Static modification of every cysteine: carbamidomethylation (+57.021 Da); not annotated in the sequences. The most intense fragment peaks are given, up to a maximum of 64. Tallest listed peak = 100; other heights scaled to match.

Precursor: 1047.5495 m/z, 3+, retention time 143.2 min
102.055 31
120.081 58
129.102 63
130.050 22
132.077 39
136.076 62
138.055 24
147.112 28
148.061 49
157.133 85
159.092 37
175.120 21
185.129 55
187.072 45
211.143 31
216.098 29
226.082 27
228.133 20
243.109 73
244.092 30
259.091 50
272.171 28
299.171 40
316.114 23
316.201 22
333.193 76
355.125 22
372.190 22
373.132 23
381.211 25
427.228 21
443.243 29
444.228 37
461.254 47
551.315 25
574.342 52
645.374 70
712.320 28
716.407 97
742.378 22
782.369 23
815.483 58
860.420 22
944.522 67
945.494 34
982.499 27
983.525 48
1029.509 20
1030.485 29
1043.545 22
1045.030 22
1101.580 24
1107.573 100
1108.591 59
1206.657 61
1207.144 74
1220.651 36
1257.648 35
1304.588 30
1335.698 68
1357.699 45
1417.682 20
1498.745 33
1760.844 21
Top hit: ALNQSNTPLLSLKDFYDIYEVAALQWK - very strong
Precursor error: +1.2 ppm | Bonds covered: 19 of 26 | Taxon: Mus musculus | Observed mass: 3139.627 Da | Residues whose order the peaks leave open: A1-L2, S5-T7, P8-L9, S11-K13, D14-F15
Fragment ions:
102.055 31 imm E
120.081 58 imm F
129.102 63 y1-H2O
130.050 22 none
132.077 39 none
136.076 62 imm Y
138.055 24 none
147.112 28 y1
148.061 49 none
157.133 85 a2
159.092 37 imm W
175.120 21 none
185.129 55 b2
187.072 45 none
211.143 31 internal-PL
216.098 29 internal-QS
226.082 27 none
228.133 20 internal-LN
243.109 73 internal-NQ
244.092 30 none
259.091 50 none
272.171 28 none
299.171 40 b3
316.114 23 none
316.201 22 none
333.193 76 y2
355.125 22 none
372.190 22 none
373.132 23 none
381.211 25 none
427.228 21 b4
443.243 29 y3-H2O
444.228 37 y3-NH3
461.254 47 y3
551.315 25 none
574.342 52 y4
645.374 70 y5
712.320 28 b7-NH3
716.407 97 y6
742.378 22 none
782.369 23 none
815.483 58 y7
860.420 22 none
944.522 67 y8
945.494 34 none
982.499 27 none
983.525 48 none
1029.509 20 none
1030.485 29 none
1043.545 22 none
1045.030 22 y17 2+
1101.580 24 y18 2+
1107.573 100 y9
1108.591 59 none
1206.657 61 y20 2+
1207.144 74 none
1220.651 36 y10
1257.648 35 none
1304.588 30 none
1335.698 68 y11
1357.699 45 y23 2+
1417.682 20 none
1498.745 33 y12
1760.844 21 y14

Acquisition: The sample originates from Mus musculus. The sample: genotype: wild type; material: bladder; extract: integral membrane fraction (carbonate-extracted); time: adult. Digestion was done with trypsin.